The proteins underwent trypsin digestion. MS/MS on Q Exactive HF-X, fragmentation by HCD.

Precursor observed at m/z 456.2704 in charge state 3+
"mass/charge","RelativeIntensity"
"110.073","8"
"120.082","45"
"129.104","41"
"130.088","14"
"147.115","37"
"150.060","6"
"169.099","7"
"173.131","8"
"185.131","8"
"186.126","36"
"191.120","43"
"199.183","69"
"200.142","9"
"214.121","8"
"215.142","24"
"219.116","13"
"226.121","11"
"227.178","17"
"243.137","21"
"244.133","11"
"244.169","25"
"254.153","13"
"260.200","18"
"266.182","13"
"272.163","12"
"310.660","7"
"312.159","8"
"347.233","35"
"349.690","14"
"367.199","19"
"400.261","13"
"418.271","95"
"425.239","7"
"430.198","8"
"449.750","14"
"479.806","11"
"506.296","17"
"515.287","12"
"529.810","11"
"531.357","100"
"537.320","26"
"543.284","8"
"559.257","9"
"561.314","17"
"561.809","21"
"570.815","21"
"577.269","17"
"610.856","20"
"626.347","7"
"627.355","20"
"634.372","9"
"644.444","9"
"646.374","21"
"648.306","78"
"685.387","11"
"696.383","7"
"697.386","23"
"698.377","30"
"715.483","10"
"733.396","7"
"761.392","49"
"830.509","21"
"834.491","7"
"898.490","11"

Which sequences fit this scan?
LLELSIHGM[Oxidation]LPK
Confidence in the match: 0.99

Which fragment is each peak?
  147.115 y_1
  244.169 y_2
  561.314 y_5
  698.377 y_6
  349.690 y_6 2+
  898.490 y_8
  449.750 y_8 2+
  506.296 y_9 2+
  570.815 y_10 2+
  627.355 y_11 2+
  227.178 b_2
  129.104 y_1-H2O
  130.088 y_1-NH3
  244.133 y_4-NH3 2+
  634.372 y_6-CH4SO
  834.491 y_8-CH4SO
  561.809 y_10-H2O 2+
  199.183 a_2
  110.073 imm H

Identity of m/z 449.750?
Peak m/z 449.750 -> y_8 2+: the last 8 residues (SIHGMLPK), charge 2+.

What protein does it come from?
Large ribosomal subunit protein uL13 (rplM, A0AB35G044, Leuconostoc gelidum), residues 101 to 112 (not unique: other genes encoding it, 1).

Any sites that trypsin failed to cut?
Zero missed sites.